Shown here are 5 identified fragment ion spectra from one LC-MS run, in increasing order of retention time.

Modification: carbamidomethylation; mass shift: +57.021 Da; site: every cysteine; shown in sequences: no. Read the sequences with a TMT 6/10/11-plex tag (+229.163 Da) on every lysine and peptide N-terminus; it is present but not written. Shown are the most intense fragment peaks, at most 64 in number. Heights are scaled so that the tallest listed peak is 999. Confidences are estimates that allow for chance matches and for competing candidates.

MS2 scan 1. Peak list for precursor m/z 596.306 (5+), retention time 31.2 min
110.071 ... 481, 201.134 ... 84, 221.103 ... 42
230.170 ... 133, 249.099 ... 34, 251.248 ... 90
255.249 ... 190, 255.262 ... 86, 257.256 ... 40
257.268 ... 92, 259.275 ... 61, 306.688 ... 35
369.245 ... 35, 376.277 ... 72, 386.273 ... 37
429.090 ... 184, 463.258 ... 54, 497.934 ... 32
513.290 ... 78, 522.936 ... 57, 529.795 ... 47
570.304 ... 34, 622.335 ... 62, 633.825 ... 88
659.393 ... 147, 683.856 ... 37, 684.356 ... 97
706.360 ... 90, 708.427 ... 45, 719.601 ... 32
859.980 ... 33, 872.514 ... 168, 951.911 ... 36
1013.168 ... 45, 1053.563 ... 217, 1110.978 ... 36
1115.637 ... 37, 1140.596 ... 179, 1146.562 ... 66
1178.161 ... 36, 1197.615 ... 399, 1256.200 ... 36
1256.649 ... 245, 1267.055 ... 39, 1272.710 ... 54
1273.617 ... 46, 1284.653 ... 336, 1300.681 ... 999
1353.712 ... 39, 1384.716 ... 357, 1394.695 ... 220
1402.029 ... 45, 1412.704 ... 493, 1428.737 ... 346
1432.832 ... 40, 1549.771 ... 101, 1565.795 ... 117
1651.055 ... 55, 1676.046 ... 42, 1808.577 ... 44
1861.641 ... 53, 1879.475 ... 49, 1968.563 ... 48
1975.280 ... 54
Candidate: RPEQQGQSGSQHQGGQGEGRPADK
Conf.: high
Cleavages seen: 15 of 23
Neutral mass: 2976.494 Da
What each peak is: 110.071: Imm-H, 230.170: intact tag, 306.688: b(3)++, 376.277: y(1)+, 386.273: b(1)+, 463.258: b(6)++, 529.795: y(8)++, 622.335: y(10)++, 633.825: b(10)-H2O++, 659.393: y(4)+, 706.360: y(12)-NH3++, 872.514: y(6)+, 1053.563: b(7)+, 1140.596: b(8)+, 1197.615: b(9)+, 1256.649: a(10)+, 1284.653: b(10)+, 1300.681: y(11)+, 1384.716: a(11)+, 1394.695: b(11)-H2O+, 1412.704: b(11)+, 1428.737: y(12)+, 1549.771: b(12)+, 1565.795: y(13)+

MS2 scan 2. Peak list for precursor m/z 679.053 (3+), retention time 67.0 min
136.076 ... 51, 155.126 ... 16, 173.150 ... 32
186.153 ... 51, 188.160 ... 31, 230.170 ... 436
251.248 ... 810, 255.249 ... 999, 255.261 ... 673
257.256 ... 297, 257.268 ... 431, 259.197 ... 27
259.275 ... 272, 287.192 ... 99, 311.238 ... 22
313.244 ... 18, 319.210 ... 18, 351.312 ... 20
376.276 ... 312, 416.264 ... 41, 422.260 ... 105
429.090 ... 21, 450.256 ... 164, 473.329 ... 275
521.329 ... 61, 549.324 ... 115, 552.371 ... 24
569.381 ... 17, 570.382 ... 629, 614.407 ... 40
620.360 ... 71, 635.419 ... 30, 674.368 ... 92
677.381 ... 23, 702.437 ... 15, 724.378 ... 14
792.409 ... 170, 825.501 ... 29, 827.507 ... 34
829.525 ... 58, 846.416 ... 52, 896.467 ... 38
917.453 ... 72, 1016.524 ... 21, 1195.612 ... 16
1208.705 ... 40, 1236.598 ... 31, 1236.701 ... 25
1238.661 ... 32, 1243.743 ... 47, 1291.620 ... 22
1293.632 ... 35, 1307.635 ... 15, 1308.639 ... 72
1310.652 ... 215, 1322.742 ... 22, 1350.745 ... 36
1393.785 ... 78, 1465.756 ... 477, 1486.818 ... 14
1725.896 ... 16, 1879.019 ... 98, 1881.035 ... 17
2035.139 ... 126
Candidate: GYVAGDSKNDPPK
Conf.: high
Cleavages seen: 11 of 12
Neutral mass: 2034.137 Da
What each peak is: 136.076: Imm-Y, 230.170: intact tag, 259.197: a(1)+, 287.192: b(1)+, 376.276: y(1)+, 422.260: a(2)+, 450.256: b(2)+, 473.329: y(2)+, 521.329: a(3)+, 549.324: b(3)+, 552.371: y(3)-H2O+, 570.382: y(3)+, 620.360: b(4)+, 674.368: DSKN internal, 677.381: b(5)+, 724.378: b(10)-H2O++, 792.409: b(6)+, 1208.705: a(8)+, 1236.701: b(8)+, 1243.743: y(7)+, 1322.742: a(9)+, 1350.745: b(9)+, 1486.818: y(10)+, 2035.139: precursor+

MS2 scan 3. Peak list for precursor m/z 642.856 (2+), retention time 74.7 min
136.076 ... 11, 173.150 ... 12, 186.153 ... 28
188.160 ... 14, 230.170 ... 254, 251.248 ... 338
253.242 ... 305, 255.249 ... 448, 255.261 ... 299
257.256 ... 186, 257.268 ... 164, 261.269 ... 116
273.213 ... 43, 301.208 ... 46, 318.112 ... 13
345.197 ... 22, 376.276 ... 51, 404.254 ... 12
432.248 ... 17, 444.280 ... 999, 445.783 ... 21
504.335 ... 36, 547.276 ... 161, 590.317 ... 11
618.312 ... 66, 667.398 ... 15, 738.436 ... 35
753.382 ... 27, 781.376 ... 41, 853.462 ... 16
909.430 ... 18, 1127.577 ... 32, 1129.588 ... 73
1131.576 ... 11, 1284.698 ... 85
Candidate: AMDAYQK
Conf.: fairly high
Cleavages seen: 6 of 6
Neutral mass: 1283.697 Da
What each peak is: 136.076: Imm-Y, 230.170: intact tag, 273.213: a(1)+, 301.208: b(1)+, 376.276: y(1)+, 404.254: a(2)+, 432.248: b(2)+, 504.335: y(2)+, 547.276: b(3)+, 590.317: a(4)+, 618.312: b(4)+, 667.398: y(3)+, 738.436: y(4)+, 753.382: a(5)+, 781.376: b(5)+, 853.462: y(5)+, 909.430: b(6)+, 1284.698: precursor+

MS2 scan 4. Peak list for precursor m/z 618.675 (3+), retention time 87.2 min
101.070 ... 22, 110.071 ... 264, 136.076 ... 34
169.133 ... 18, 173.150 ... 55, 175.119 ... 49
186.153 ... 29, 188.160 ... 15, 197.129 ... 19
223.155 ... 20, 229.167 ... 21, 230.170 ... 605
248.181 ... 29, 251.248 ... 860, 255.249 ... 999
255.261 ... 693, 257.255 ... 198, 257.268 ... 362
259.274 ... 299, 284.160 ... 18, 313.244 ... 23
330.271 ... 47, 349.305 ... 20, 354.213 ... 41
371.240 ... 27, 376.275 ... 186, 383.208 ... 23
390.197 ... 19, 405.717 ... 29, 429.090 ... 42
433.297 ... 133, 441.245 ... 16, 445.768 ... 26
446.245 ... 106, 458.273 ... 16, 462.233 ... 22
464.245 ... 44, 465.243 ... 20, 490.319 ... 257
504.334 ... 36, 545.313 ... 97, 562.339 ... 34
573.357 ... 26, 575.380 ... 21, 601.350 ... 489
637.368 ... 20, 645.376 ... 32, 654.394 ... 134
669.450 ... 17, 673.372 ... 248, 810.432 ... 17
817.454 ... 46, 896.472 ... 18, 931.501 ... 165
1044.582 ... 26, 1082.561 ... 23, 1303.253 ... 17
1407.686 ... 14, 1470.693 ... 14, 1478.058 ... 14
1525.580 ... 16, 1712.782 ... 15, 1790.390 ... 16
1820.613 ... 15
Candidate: TDVQHINYPVSPVR
Conf.: high
Cleavages seen: 10 of 13
Neutral mass: 1853.003 Da
What each peak is: 101.070: Imm-Q, 110.071: Imm-H, 136.076: Imm-Y, 175.119: y(1)+, 230.170: intact tag, 354.213: y(3)-NH3+, 371.240: y(3)+, 405.717: b(5)++, 441.245: y(4)-NH3+, 446.245: b(2)+, 458.273: y(4)+, 545.313: b(3)+, 637.368: y(6)-NH3+, 645.376: a(4)+, 654.394: y(6)+, 673.372: b(4)+, 810.432: b(5)+, 817.454: y(7)+, 931.501: y(8)+, 1044.582: y(9)+

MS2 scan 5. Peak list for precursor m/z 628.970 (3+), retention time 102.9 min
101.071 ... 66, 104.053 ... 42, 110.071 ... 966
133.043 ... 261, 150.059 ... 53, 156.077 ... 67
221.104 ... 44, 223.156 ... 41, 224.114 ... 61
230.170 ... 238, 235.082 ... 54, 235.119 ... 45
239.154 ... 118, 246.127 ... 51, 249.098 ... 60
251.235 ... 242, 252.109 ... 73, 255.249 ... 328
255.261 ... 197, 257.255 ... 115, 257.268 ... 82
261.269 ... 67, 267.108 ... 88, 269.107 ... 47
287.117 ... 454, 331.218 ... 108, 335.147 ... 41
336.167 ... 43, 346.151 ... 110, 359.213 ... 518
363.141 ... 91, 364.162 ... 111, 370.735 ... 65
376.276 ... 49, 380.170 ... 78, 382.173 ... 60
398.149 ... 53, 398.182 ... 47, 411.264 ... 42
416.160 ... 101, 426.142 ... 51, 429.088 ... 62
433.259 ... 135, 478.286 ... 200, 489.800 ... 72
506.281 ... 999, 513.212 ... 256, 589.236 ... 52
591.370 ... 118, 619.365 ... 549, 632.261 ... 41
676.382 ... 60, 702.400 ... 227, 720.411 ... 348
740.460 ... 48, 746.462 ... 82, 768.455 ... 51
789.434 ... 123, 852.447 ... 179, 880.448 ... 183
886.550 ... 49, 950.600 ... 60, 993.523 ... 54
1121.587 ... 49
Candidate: EFITCLQNHPEHM
Conf.: high
Cleavages seen: 11 of 12
Neutral mass: 1883.888 Da
What each peak is: 101.071: Imm-Q, 104.053: Imm-M, 110.071: Imm-H, 133.043: Imm-C(cam), 150.059: y(1)+, 224.114: NH-CO internal, 230.170: intact tag, 235.119: HP internal, 249.098: EH-H2O internal, 252.109: NH internal, 267.108: EH internal, 269.107: y(2)-H2O+, 287.117: y(2)+, 331.218: a(1)+, 346.151: HPE-H2O internal, 359.213: b(1)+, 364.162: HPE internal, 380.170: QNH internal, 398.149: y(3)-H2O+, 416.160: y(3)+, 478.286: a(2)+, 506.281: b(2)+, 513.212: y(4)+, 591.370: a(3)+, 619.365: b(3)+, 632.261: y(5)-H2O+, 702.400: b(4)-H2O+, 720.411: b(4)+, 852.447: a(5)+, 880.448: b(5)+, 993.523: b(6)+, 1121.587: b(7)+

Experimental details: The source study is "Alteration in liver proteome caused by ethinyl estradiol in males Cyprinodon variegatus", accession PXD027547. Sampled organism(s): Cyprinodon variegatus. Liver proteins extracted in urea/thiourea/CHAPS by sonication, acetone precipitated, trypsin digested, TMT10-plex labelled, pooled, high-pH reversed-phase fractionated into 8 fractions; nanoLC (EASY-nLC) ESI-MS/MS on LTQ Orbitrap Elite. Conditions of this sample: run type: fraction series; material: liver; sex: male; TMT mix: 5 ethinyl estradiol 100 ng/L pools and 5 solvent control (DMSO) pools; time: 7 days exposure. Proteins were subjected to digestion with trypsin. Instrument: LTQ Orbitrap Elite.